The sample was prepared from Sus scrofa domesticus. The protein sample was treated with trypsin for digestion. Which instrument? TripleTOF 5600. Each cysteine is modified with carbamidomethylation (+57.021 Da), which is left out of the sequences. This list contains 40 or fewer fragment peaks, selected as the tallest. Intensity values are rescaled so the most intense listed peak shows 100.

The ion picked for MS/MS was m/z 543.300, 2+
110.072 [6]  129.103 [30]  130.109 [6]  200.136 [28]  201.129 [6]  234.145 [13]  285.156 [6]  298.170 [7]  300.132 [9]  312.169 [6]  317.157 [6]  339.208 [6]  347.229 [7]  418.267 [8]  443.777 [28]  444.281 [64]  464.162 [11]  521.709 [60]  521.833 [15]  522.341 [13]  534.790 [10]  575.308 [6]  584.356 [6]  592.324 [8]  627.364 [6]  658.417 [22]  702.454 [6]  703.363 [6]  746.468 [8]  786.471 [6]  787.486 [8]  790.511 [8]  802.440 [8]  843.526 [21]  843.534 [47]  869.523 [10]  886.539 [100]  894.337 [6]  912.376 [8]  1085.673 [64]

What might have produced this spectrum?
GNQQTLPISK - almost certain

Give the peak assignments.
ion	m/z
y4	444.28
y1-H2O	129.10
y6	658.42
y2	234.15
precursor-NH3++	534.79
b3	300.13
y3	347.23
y7	786.47

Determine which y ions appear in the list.
y2, y3, y4, y6 and y7.

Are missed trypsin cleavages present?
It has none.